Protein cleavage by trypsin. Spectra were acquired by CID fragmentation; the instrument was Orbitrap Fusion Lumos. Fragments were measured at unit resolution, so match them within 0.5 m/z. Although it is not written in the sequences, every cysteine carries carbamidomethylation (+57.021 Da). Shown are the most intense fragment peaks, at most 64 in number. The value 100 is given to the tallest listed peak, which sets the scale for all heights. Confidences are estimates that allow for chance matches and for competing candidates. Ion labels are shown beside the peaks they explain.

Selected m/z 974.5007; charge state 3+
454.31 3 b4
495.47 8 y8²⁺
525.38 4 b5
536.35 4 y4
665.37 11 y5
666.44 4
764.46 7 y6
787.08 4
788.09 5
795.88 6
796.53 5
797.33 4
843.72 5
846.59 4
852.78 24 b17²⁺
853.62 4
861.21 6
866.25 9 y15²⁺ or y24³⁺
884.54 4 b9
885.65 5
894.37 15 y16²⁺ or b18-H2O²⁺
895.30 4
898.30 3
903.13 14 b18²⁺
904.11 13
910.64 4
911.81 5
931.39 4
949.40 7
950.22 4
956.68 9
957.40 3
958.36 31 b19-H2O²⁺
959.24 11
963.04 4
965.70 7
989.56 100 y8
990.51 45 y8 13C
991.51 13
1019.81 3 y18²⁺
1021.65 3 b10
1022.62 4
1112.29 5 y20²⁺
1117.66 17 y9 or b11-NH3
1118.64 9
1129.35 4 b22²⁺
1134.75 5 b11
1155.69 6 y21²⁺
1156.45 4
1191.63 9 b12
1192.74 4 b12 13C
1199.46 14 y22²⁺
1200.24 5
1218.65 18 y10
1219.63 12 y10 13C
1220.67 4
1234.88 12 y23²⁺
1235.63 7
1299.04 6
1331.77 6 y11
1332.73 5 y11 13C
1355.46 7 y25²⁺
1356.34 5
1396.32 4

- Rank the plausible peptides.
  1. IVLQASSNAHLGPSSQLTQPQVEEMTR, 0.99

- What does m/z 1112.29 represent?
  The m/z 1112.29 peak is y20²⁺, meaning the last 20 residues (NAHLGPSSQLTQPQVEEMTR), charge 2+.

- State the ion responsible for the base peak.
  Ion y8 is the peak at m/z 989.56: the last 8 residues (PQVEEMTR), charge 1+.

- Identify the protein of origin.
  YbjN domain-containing protein (L860_07950, A0A9X5LTS2), residues 70 to 96.